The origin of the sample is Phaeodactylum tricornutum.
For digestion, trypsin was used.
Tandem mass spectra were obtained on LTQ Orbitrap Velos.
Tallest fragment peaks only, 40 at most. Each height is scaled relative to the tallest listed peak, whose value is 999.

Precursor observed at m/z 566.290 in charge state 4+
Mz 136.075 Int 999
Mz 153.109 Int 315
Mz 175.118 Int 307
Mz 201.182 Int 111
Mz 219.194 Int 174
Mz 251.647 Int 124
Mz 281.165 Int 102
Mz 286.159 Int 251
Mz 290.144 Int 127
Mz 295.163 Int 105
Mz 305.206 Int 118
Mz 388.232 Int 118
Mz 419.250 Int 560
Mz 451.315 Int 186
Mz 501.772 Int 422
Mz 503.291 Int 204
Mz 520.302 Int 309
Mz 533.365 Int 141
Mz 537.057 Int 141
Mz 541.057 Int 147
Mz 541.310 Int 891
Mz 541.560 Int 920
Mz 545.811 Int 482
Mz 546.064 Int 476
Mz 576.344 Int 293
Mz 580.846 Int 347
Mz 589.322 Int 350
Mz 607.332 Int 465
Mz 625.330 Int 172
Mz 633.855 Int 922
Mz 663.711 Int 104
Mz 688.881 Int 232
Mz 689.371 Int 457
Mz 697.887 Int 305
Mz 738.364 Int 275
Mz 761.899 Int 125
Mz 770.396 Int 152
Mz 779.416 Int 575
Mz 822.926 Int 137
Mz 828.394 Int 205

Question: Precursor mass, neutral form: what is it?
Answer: 2261.131 Da, from (m/z − 1.00728) × 4.

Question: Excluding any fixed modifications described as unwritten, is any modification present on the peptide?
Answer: Yes, as follows: an iTRAQ 8-plex tag on the N-terminus, phosphorylation on S7 and an iTRAQ 8-plex tag on K9.

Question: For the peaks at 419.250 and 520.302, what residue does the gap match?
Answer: They sit 101.052 apart, and that matches threonine (T) (residue mass 101.048).

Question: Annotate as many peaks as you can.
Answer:
136.075,immonium Y
175.118,y_1
419.250,b_1
503.291,y_4
520.302,b_2
576.344,y_7-H3PO4 2+
589.322,b_3-H2O
607.332,b_3
625.330,y_7 2+
633.855,y_8-H3PO4 2+
697.887,y_9-H3PO4 2+
738.364,y_9-NH3 2+
770.396,b_4
779.416,y_10-H3PO4 2+
822.926,y_11-H3PO4 2+

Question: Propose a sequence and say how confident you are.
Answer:
1. [+304.2054]-NTSYQDS[+79.9663]FK[+304.2054]TNLR, very high

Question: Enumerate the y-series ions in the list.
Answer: y1, y4 and y7.

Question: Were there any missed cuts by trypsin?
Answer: 1, C-terminal to K9.

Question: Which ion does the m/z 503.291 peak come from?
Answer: At m/z 503.291: y_4, corresponding to the last 4 residues (TNLR), charge 1+.

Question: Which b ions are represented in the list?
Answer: b1, b2, b3 and b4.